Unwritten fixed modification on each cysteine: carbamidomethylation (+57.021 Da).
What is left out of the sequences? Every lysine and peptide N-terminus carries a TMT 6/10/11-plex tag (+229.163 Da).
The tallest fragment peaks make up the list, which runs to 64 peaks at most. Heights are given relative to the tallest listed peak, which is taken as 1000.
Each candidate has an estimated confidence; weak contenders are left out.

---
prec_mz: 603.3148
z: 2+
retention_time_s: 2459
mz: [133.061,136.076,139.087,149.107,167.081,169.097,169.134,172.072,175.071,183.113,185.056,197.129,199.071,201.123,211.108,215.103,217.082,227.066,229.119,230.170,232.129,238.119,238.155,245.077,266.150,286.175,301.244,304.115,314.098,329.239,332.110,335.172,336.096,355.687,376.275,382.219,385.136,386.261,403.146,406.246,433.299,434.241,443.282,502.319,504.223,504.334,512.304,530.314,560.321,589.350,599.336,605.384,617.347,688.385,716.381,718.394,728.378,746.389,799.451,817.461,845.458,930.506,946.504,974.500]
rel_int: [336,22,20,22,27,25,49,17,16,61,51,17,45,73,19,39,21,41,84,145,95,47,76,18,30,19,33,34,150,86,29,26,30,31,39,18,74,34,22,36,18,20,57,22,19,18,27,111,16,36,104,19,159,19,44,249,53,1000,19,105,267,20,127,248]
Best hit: VGGSSEVEVN (confidence 0.99)
Modified residues: only the fixed ones | Chemical formula: C47[13C]4H85N12[15N]O20 | Mass error: +1.0 ppm | Share of listed intensity explained: 75% | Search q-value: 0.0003 | Source protein: Heat shock protein 60A (Hsp60A, O02649) | Protein positions: 402-411 | Protein's organism: Drosophila melanogaster | Neutral mass: 1204.615 Da | Termini: one end was not made by the enzyme | Residues whose order the peaks leave open: none
Identified fragments:
  133.061 y1
  175.071 internal SS
  199.071 internal SE-H2O
  201.123 internal EV-CO
  211.108 internal EV-H2O
  215.103 y2-NH3
  217.082 internal SE
  229.119 internal EV
  230.170 cleaved tag
  232.129 y2
  301.244 a1
  304.115 internal SSE
  329.239 b1
  386.261 b2
  443.282 b3
  502.319 a4
  512.304 b4-H2O
  530.314 b4
  589.350 a5
  599.336 b5-H2O
  617.347 b5
  718.394 a6
  728.378 b6-H2O
  746.389 b6
  817.461 a7
  845.458 b7
  946.504 a8
  974.500 b8

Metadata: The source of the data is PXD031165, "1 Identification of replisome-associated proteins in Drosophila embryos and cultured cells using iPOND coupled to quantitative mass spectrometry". The sample originates from Drosophila melanogaster. The sample: extract: iPOND streptavidin pull-down of EdU-labelled nascent chromatin; multiplexed conditions: EdU pulse and thymidine chase replicates. Proteins were cut into peptides with trypsin. Peptides were fragmented with HCD.